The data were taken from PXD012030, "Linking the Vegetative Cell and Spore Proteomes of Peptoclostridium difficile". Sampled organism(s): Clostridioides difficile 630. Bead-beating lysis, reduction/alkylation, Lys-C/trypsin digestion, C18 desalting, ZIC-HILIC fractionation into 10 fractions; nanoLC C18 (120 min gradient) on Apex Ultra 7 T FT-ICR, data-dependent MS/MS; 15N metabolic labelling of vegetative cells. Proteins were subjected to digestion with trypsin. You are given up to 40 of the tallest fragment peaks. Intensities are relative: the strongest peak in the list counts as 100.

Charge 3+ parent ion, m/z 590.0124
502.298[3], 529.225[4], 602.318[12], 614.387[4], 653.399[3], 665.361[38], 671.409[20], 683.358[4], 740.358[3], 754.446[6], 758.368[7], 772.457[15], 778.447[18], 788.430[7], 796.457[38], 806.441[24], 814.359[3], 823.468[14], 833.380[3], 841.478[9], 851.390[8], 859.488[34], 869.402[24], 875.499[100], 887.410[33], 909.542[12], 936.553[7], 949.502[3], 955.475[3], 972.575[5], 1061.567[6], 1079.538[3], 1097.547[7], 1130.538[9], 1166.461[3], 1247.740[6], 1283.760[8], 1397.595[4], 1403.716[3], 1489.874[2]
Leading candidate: LENKPTIISTGTIVGPK
Estimated probability: 0.90
Modifications: none
Chemical formula: C79H138N20O25
Theoretical neutral mass: 1767.0142 Da
Error: +0.7 ppm
Bonds covered: 6 of 16
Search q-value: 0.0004
From protein: Stage V sporulation protein AD (spoVAD, Q189X1)
Location: 13-29
Measured neutral mass: 1767.015 Da
Order not shown by the fragments: L1-K4, P5-I7, T12-K17
Explained peaks:
- y(6), 614.387
- y(7), 671.409
- y(8), 772.457
- y(9), 859.488
- y(10), 972.575
- y(13), 1283.760
- b(7), 796.457
- b(8), 909.542
- y(7)-18, 653.399
- y(8)-18, 754.446
- y(9)-18, 841.478
- b(6)-18, 665.361
- b(7)-18, 778.447